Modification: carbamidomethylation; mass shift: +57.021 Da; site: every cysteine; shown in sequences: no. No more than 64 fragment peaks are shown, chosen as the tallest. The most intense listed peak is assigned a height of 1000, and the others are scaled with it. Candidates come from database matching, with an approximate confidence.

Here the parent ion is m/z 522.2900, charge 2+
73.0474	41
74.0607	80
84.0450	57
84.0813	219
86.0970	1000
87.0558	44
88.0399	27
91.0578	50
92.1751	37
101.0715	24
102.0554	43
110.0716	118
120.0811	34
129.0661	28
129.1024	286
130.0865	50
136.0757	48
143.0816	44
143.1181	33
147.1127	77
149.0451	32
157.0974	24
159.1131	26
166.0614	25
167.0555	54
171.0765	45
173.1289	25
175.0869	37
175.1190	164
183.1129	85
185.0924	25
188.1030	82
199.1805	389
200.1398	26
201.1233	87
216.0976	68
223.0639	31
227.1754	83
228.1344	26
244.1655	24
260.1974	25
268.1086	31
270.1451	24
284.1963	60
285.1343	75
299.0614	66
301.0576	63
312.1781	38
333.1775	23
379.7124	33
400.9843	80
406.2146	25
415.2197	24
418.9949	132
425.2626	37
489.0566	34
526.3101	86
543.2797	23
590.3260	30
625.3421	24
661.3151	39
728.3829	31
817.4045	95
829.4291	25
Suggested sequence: IIGVAQEGEK (confident)
Modified residues: none | Explained intensity: 51% | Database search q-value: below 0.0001 | Species: Aliivibrio salmonicida | Residues the ladder does not order: A5-E7, G8-E9
Labelled peaks: imm E-H2O (84.0450), imm K-NH3 (84.0813), imm L/I (86.0970), imm Q (101.0715), imm E (102.0554), y1-H2O (129.1024), y1-NH3 (130.0865), y1 (147.1127), a2 (199.1805), b2 (227.1754), internal GVA (228.1344), b3 (284.1963), y3 (333.1775), y6 (661.3151), y8 (817.4045)

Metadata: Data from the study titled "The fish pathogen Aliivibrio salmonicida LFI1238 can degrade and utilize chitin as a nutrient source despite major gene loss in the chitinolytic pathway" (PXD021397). Sample source (organism): Aliivibrio salmonicida LFI1238. Experimental condition: strain: LFI1238; medium: minimal medium with 1% beta-chitin as sole carbon source; time: mid-exponential phase. Digestion enzyme: trypsin. Note that the data were acquired on Q Exactive with HCD fragmentation.